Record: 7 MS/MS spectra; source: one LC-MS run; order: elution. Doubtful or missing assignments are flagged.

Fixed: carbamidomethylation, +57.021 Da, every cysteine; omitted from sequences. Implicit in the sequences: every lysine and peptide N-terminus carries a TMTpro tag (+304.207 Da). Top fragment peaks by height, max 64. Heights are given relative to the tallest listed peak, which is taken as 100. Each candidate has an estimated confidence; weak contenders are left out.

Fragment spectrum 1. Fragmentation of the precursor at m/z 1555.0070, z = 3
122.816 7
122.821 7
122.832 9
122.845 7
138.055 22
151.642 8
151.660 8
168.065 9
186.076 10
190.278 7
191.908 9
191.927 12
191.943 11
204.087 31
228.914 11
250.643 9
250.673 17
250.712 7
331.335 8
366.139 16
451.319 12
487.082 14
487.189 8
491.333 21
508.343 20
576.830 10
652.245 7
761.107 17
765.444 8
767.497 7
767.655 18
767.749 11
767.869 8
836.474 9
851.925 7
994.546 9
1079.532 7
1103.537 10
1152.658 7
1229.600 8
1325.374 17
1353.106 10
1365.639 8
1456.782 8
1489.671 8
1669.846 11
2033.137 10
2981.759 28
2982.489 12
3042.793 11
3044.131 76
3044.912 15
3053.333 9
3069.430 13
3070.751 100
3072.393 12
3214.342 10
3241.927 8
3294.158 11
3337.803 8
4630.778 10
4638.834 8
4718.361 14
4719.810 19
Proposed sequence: KEGGGDSSASS(ph)PTEEEQEQGEMSACS(ph)DEGTAQEGK selected as M+1
ID confidence: unlikely, 10%
Other candidates: KEGGGDSSASS(ph)PTEEEQEQGEMS(ph)ACSDEGTAQEGK selected as M+1 (unlikely, 10%); KEGGGDSSAS(ph)S(ph)PTEEEQEQGEMSACSDEGTAQEGK selected as M+1 (unlikely, 5%); KEGGGDSS(ph)ASS(ph)PTEEEQEQGEMSACSDEGTAQEGK selected as M+1 (unlikely, 5%)
Ions assigned (first sequence):
122.816 7 unassigned
122.821 7 unassigned
122.832 9 unassigned
122.845 7 unassigned
138.055 22 unassigned
151.642 8 unassigned
151.660 8 unassigned
168.065 9 unassigned
186.076 10 unassigned
190.278 7 unassigned
191.908 9 unassigned
191.927 12 unassigned
191.943 11 unassigned
204.087 31 unassigned
228.914 11 unassigned
250.643 9 unassigned
250.673 17 unassigned
250.712 7 unassigned
331.335 8 unassigned
366.139 16 unassigned
451.319 12 y1
487.082 14 unassigned
487.189 8 unassigned
491.333 21 unassigned
508.343 20 y2
576.830 10 b6++
652.245 7 unassigned
761.107 17 unassigned
765.444 8 y4
767.497 7 unassigned
767.655 18 unassigned
767.749 11 unassigned
767.869 8 unassigned
836.474 9 y5
851.925 7 unassigned
994.546 9 y7
1079.532 7 unassigned
1103.537 10 unassigned
1152.658 7 b6
1229.600 8 unassigned
1325.374 17 unassigned
1353.106 10 unassigned
1365.639 8 unassigned
1456.782 8 unassigned
1489.671 8 unassigned
1669.846 11 unassigned
2033.137 10 unassigned
2981.759 28 unassigned
2982.489 12 unassigned
3042.793 11 unassigned
3044.131 76 unassigned
3044.912 15 unassigned
3053.333 9 unassigned
3069.430 13 unassigned
3070.751 100 unassigned
3072.393 12 unassigned
3214.342 10 unassigned
3241.927 8 unassigned
3294.158 11 unassigned
3337.803 8 unassigned
4630.778 10 unassigned
4638.834 8 unassigned
4718.361 14 unassigned
4719.810 19 unassigned

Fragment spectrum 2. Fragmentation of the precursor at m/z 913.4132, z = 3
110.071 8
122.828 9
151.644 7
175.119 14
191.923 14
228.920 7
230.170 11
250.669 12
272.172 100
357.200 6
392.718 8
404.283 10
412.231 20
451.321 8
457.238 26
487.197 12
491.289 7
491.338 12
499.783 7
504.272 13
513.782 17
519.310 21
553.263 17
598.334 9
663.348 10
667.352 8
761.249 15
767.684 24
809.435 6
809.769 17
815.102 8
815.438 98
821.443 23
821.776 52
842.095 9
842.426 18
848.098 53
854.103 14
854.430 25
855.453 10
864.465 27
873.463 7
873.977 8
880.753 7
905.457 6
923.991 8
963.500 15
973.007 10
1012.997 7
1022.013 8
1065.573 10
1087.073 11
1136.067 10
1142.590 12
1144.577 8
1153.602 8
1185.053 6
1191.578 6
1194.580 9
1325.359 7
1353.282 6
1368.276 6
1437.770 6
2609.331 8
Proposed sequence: VDHGAEIITQS(ph)PS(ph)RSSVAS(ph)PR
ID confidence: possible, 45%
Other candidates: VDHGAEIITQS(ph)PSRS(ph)SVAS(ph)PR (possible, 40%)
Protein match: Microtubule-associated protein 2 (Map2, P20357)
Ions assigned (first sequence):
110.071 8 Imm-H
122.828 9 unassigned
151.644 7 unassigned
175.119 14 y1
191.923 14 unassigned
228.920 7 unassigned
230.170 11 unassigned
250.669 12 unassigned
272.172 100 y2
357.200 6 b4++
392.718 8 b5++
404.283 10 b1
412.231 20 y4-H3PO4
451.321 8 unassigned
457.238 26 b6++
487.197 12 unassigned
491.289 7 unassigned
491.338 12 unassigned
499.783 7 unassigned
504.272 13 unassigned
513.782 17 b7++
519.310 21 b2
553.263 17 y10-H3PO4++
598.334 9 y6-H3PO4
663.348 10 unassigned
667.352 8 unassigned
761.249 15 unassigned
767.684 24 unassigned
809.435 6 unassigned
809.769 17 unassigned
815.102 8 unassigned
815.438 98 unassigned
821.443 23 unassigned
821.776 52 unassigned
842.095 9 unassigned
842.426 18 unassigned
848.098 53 unassigned
854.103 14 unassigned
854.430 25 unassigned
855.453 10 unassigned
864.465 27 unassigned
873.463 7 unassigned
873.977 8 unassigned
880.753 7 p-H3PO4+++
905.457 6 unassigned
923.991 8 unassigned
963.500 15 unassigned
973.007 10 unassigned
1012.997 7 unassigned
1022.013 8 unassigned
1065.573 10 unassigned
1087.073 11 unassigned
1136.067 10 unassigned
1142.590 12 unassigned
1144.577 8 unassigned
1153.602 8 unassigned
1185.053 6 b19-H3PO4++
1191.578 6 unassigned
1194.580 9 unassigned
1325.359 7 unassigned
1353.282 6 unassigned
1368.276 6 unassigned
1437.770 6 b11-H3PO4
2609.331 8 unassigned

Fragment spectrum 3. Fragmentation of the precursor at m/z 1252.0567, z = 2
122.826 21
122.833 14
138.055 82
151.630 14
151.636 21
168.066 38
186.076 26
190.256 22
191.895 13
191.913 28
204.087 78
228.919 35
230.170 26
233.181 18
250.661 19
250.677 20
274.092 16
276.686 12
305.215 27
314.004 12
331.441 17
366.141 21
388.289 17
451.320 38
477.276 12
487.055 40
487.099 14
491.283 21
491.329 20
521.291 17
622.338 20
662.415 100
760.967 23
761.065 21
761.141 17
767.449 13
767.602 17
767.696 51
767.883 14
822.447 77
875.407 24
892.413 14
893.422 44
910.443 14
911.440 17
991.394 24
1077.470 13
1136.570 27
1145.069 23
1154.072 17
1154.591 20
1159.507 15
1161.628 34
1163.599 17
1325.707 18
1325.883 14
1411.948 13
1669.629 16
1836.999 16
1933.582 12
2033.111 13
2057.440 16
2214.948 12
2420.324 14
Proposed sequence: SETSSNPS(ph)S(ph)PEICPNK selected as M+1
ID confidence: likely, 70%
Other candidates: SETSSN(deam)PS(ph)S(ph)PEICPNK (unlikely, 10%)
Ions assigned (first sequence):
122.826 21 unassigned
122.833 14 unassigned
138.055 82 unassigned
151.630 14 unassigned
151.636 21 unassigned
168.066 38 unassigned
186.076 26 unassigned
190.256 22 unassigned
191.895 13 unassigned
191.913 28 unassigned
204.087 78 unassigned
228.919 35 unassigned
230.170 26 unassigned
233.181 18 unassigned
250.661 19 unassigned
250.677 20 unassigned
274.092 16 unassigned
276.686 12 unassigned
305.215 27 cleaved tag
314.004 12 unassigned
331.441 17 unassigned
366.141 21 unassigned
388.289 17 unassigned
451.320 38 y1
477.276 12 unassigned
487.055 40 unassigned
487.099 14 unassigned
491.283 21 unassigned
491.329 20 unassigned
521.291 17 b2
622.338 20 b3
662.415 100 y3
760.967 23 unassigned
761.065 21 unassigned
761.141 17 unassigned
767.449 13 unassigned
767.602 17 unassigned
767.696 51 unassigned
767.883 14 unassigned
822.447 77 y4
875.407 24 unassigned
892.413 14 unassigned
893.422 44 b6-NH3
910.443 14 b6
911.440 17 b6 13C
991.394 24 unassigned
1077.470 13 unassigned
1136.570 27 unassigned
1145.069 23 unassigned
1154.072 17 unassigned
1154.591 20 unassigned
1159.507 15 unassigned
1161.628 34 y7
1163.599 17 unassigned
1325.707 18 unassigned
1325.883 14 unassigned
1411.948 13 unassigned
1669.629 16 unassigned
1836.999 16 unassigned
1933.582 12 unassigned
2033.111 13 unassigned
2057.440 16 unassigned
2214.948 12 unassigned
2420.324 14 unassigned

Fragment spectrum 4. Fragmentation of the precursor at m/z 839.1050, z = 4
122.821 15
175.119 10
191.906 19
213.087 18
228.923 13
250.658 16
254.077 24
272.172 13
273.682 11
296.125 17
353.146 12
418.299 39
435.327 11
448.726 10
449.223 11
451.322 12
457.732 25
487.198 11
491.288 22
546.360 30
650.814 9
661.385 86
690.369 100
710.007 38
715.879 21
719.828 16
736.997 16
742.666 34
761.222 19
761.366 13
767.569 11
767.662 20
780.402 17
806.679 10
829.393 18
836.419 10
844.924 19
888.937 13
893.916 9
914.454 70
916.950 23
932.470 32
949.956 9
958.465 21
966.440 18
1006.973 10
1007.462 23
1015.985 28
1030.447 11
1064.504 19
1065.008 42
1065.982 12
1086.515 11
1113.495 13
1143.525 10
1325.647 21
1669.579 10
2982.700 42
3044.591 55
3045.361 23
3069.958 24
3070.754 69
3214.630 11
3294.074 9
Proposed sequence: LQDS(ph)SDPDT(ph)GSEEEVSSRLS(ph)PPHSPR
ID confidence: unlikely, 35%
Other candidates: LQDSS(ph)DPDT(ph)GSEEEVSSRLS(ph)PPHSPR (unlikely, 25%); LQDS(ph)SDPDTGS(ph)EEEVSSRLS(ph)PPHSPR (unlikely, 10%); LQDS(ph)SDPDT(ph)GSEEEVSS(ph)RLSPPHSPR (unlikely, 5%)
Ions assigned (first sequence):
122.821 15 unassigned
175.119 10 y1
191.906 19 unassigned
213.087 18 unassigned
228.923 13 unassigned
250.658 16 unassigned
254.077 24 unassigned
272.172 13 y2
273.682 11 unassigned
296.125 17 unassigned
353.146 12 unassigned
418.299 39 b1
435.327 11 unassigned
448.726 10 unassigned
449.223 11 unassigned
451.322 12 unassigned
457.732 25 unassigned
487.198 11 unassigned
491.288 22 unassigned
546.360 30 b2
650.814 9 y11++
661.385 86 b3
690.369 100 y6
710.007 38 unassigned
715.879 21 y13-H3PO4++
719.828 16 unassigned
736.997 16 unassigned
742.666 34 unassigned
761.222 19 unassigned
761.366 13 unassigned
767.569 11 unassigned
767.662 20 unassigned
780.402 17 y14-H3PO4++
806.679 10 unassigned
829.393 18 y14++
836.419 10 unassigned
844.924 19 y15-H3PO4++
888.937 13 unassigned
893.916 9 y15++
914.454 70 unassigned
916.950 23 y17-H3PO4++
932.470 32 b6-H3PO4
949.956 9 unassigned
958.465 21 unassigned
966.440 18 unassigned
1006.973 10 unassigned
1007.462 23 y18-H3PO4++
1015.985 28 unassigned
1030.447 11 b6
1064.504 19 unassigned
1065.008 42 unassigned
1065.982 12 unassigned
1086.515 11 unassigned
1113.495 13 y20-H3PO4++
1143.525 10 unassigned
1325.647 21 unassigned
1669.579 10 unassigned
2982.700 42 unassigned
3044.591 55 unassigned
3045.361 23 unassigned
3069.958 24 unassigned
3070.754 69 unassigned
3214.630 11 unassigned
3294.074 9 unassigned

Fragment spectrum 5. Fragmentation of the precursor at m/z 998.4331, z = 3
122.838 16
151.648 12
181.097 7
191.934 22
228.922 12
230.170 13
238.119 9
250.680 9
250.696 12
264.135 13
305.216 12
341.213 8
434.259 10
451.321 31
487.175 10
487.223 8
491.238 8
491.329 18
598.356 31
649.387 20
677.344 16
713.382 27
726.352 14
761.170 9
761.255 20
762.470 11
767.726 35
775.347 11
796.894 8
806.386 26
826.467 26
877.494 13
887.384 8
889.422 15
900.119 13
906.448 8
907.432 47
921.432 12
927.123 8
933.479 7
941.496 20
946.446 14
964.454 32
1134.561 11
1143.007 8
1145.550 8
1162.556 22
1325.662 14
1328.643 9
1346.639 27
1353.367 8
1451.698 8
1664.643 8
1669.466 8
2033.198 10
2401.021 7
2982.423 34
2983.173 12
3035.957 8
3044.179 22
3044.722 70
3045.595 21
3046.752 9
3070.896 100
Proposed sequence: EENQ(deam)TGPT(ph)TTPS(ph)DTQDLDM(ox)K
ID confidence: probable, 85%
Protein match: Paralemmin-1 (Palm, Q9Z0P4)
Order not fixed by the main ion series: E2-N3, P7-T10, P11-Q15
Ions assigned:
122.838 16 unassigned
151.648 12 unassigned
181.097 7 unassigned
191.934 22 unassigned
228.922 12 unassigned
230.170 13 unassigned
238.119 9 unassigned
250.680 9 unassigned
250.696 12 unassigned
264.135 13 unassigned
305.216 12 cleaved tag
341.213 8 unassigned
434.259 10 b1
451.321 31 y1
487.175 10 unassigned
487.223 8 unassigned
491.238 8 unassigned
491.329 18 unassigned
598.356 31 y2
649.387 20 y3-CH4SO
677.344 16 b3
713.382 27 y3
726.352 14 y10-H3PO4++
761.170 9 unassigned
761.255 20 unassigned
762.470 11 y4-CH4SO
767.726 35 unassigned
775.347 11 y10++
796.894 8 unassigned
806.386 26 b4
826.467 26 y4
877.494 13 y5-CH4SO
887.384 8 unassigned
889.422 15 b5-H2O
900.119 13 unassigned
906.448 8 unassigned
907.432 47 b5
921.432 12 unassigned
927.123 8 unassigned
933.479 7 unassigned
941.496 20 y5
946.446 14 b6-H2O
964.454 32 b6
1134.561 11 unassigned
1143.007 8 unassigned
1145.550 8 unassigned
1162.556 22 unassigned
1325.662 14 unassigned
1328.643 9 unassigned
1346.639 27 b10-H3PO4
1353.367 8 unassigned
1451.698 8 y10-H3PO4
1664.643 8 unassigned
1669.466 8 unassigned
2033.198 10 unassigned
2401.021 7 unassigned
2982.423 34 unassigned
2983.173 12 unassigned
3035.957 8 unassigned
3044.179 22 unassigned
3044.722 70 unassigned
3045.595 21 unassigned
3046.752 9 unassigned
3070.896 100 unassigned

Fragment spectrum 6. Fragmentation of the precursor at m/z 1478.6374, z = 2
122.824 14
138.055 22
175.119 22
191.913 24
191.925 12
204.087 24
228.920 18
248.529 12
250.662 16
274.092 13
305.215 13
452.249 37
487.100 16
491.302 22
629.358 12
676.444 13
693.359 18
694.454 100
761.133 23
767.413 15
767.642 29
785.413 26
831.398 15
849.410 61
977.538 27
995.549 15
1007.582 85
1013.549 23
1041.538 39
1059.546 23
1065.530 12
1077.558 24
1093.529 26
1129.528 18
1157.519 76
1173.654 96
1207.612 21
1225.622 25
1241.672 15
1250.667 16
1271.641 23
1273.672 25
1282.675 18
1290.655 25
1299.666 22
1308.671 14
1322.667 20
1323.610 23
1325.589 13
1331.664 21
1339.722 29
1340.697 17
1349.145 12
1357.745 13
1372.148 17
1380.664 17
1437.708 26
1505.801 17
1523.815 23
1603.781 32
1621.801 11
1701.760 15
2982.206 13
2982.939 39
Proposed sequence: M(ox)GPSSS(ph)PIPS(ph)PS(ph)PS(ph)PTDSKR
ID confidence: likely, 70%
Other candidates: M(ox)GPSS(ph)SPIPS(ph)PS(ph)PS(ph)PTDSKR (unlikely, 20%)
Protein match: Protein kinase C gamma type (Prkcg, P63318)
Ions assigned (first sequence):
122.824 14 unassigned
138.055 22 unassigned
175.119 22 y1
191.913 24 unassigned
191.925 12 unassigned
204.087 24 unassigned
228.920 18 unassigned
248.529 12 unassigned
250.662 16 unassigned
274.092 13 unassigned
305.215 13 cleaved tag
452.249 37 b1
487.100 16 unassigned
491.302 22 unassigned
629.358 12 b4-CH4SO
676.444 13 y3-H2O
693.359 18 b4
694.454 100 y3
761.133 23 unassigned
767.413 15 unassigned
767.642 29 unassigned
785.413 26 unassigned
831.398 15 unassigned
849.410 61 b6-H3PO4
977.538 27 unassigned
995.549 15 unassigned
1007.582 85 y6
1013.549 23 unassigned
1041.538 39 unassigned
1059.546 23 b8-H3PO4
1065.530 12 unassigned
1077.558 24 unassigned
1093.529 26 b8-CH4SO
1129.528 18 a8
1157.519 76 b8
1173.654 96 y8-H3PO4
1207.612 21 unassigned
1225.622 25 unassigned
1241.672 15 unassigned
1250.667 16 unassigned
1271.641 23 y8
1273.672 25 unassigned
1282.675 18 unassigned
1290.655 25 unassigned
1299.666 22 unassigned
1308.671 14 unassigned
1322.667 20 unassigned
1323.610 23 b10-H3PO4
1325.589 13 unassigned
1331.664 21 unassigned
1339.722 29 unassigned
1340.697 17 unassigned
1349.145 12 unassigned
1357.745 13 unassigned
1372.148 17 unassigned
1380.664 17 unassigned
1437.708 26 y10-H3PO4
1505.801 17 unassigned
1523.815 23 unassigned
1603.781 32 unassigned
1621.801 11 unassigned
1701.760 15 y12-H3PO4
2982.206 13 unassigned
2982.939 39 unassigned

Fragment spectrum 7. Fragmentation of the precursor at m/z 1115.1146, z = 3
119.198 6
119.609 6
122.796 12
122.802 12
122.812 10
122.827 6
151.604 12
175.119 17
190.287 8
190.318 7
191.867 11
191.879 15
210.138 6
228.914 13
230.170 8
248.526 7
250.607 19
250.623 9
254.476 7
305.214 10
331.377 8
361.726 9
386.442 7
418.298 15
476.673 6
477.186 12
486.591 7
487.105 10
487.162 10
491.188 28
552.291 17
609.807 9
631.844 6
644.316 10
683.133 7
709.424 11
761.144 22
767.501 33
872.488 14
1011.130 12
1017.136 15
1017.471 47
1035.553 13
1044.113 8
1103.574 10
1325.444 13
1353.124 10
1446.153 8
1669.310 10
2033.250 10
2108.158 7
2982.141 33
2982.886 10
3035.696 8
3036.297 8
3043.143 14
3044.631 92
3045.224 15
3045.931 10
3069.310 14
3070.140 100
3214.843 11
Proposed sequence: LQYYYS(ph)TS(ph)EDEDS(ph)DHEDKDR
ID confidence: unlikely, 35%
Other candidates: LQYYYST(ph)S(ph)EDEDS(ph)DHEDKDR (unlikely, 30%); LQYYYS(ph)T(ph)SEDEDS(ph)DHEDKDR (unlikely, 20%)
Protein match: Phosducin-like protein (Pdcl, Q9DBX2)
Ions assigned (first sequence):
119.198 6 unassigned
119.609 6 unassigned
122.796 12 unassigned
122.802 12 unassigned
122.812 10 unassigned
122.827 6 unassigned
151.604 12 unassigned
175.119 17 y1
190.287 8 unassigned
190.318 7 unassigned
191.867 11 unassigned
191.879 15 unassigned
210.138 6 unassigned
228.914 13 unassigned
230.170 8 unassigned
248.526 7 unassigned
250.607 19 unassigned
250.623 9 unassigned
254.476 7 unassigned
305.214 10 cleaved tag
331.377 8 unassigned
361.726 9 y3++
386.442 7 unassigned
418.298 15 b1
476.673 6 unassigned
477.186 12 unassigned
486.591 7 unassigned
487.105 10 unassigned
487.162 10 unassigned
491.188 28 unassigned
552.291 17 y6++
609.807 9 y7++
631.844 6 unassigned
644.316 10 y8-H3PO4++
683.133 7 unassigned
709.424 11 b3
761.144 22 unassigned
767.501 33 unassigned
872.488 14 b4
1011.130 12 unassigned
1017.136 15 unassigned
1017.471 47 unassigned
1035.553 13 b5
1044.113 8 unassigned
1103.574 10 y6
1325.444 13 unassigned
1353.124 10 unassigned
1446.153 8 unassigned
1669.310 10 unassigned
2033.250 10 unassigned
2108.158 7 unassigned
2982.141 33 unassigned
2982.886 10 unassigned
3035.696 8 unassigned
3036.297 8 unassigned
3043.143 14 unassigned
3044.631 92 unassigned
3045.224 15 unassigned
3045.931 10 unassigned
3069.310 14 unassigned
3070.140 100 unassigned
3214.843 11 unassigned

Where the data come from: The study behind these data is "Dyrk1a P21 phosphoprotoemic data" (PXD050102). The material is from Mus musculus. Sample conditions: material: whole brain; time: postnatal day 21; extract: phosphopeptide immunoaffinity enrichment. Digestion: trypsin. Measured on Orbitrap Fusion (HCD).